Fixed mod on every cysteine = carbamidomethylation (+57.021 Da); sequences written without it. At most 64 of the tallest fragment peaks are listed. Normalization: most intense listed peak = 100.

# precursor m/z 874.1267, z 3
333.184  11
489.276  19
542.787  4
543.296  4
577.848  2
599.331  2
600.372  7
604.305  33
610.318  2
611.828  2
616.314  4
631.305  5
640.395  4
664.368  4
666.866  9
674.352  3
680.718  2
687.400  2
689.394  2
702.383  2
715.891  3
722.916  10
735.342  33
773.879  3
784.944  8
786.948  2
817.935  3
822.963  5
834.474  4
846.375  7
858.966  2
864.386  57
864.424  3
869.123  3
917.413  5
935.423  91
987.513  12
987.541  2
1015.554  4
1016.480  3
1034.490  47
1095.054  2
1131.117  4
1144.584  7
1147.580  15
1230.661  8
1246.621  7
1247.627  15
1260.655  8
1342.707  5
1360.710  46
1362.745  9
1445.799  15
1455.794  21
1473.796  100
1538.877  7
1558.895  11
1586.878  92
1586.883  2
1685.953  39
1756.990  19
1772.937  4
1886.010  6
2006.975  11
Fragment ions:
333.184: y3
489.276: y5
604.305: y6
735.342: y7
864.386: y8
935.423: y9
1034.490: y10
1147.580: y11
1260.655: y12
702.383: b6
987.513: b9
542.787: b10++
1247.627: b11
1360.710: b12
1473.796: b13
1586.883: b14
1685.953: b15
1756.990: b16
1886.010: b17
1095.054: b20++
1144.584: b21++
846.375: y8-H2O
917.413: y9-H2O
1016.480: y10-H2O
1342.707: b12-H2O
1455.794: b13-H2O
784.944: b14-H2O++
834.474: b15-H2O++
1445.799: a13
1558.895: a14
600.372: PYLLL internal
631.305: PTFGDI internal
Peptide candidates:
1. DKLPTFGDIPYLLLVAEMDGVTGR (0.99)
Elemental formula: C119H190N28O36S
Calculated mass: 2619.3618 Da
Bond coverage: 14 of 23
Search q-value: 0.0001
Observed mass: 2619.358 Da

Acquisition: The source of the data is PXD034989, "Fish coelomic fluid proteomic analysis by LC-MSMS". The proteins had been digested by trypsin. Instrument of acquisition: timsTOF Pro.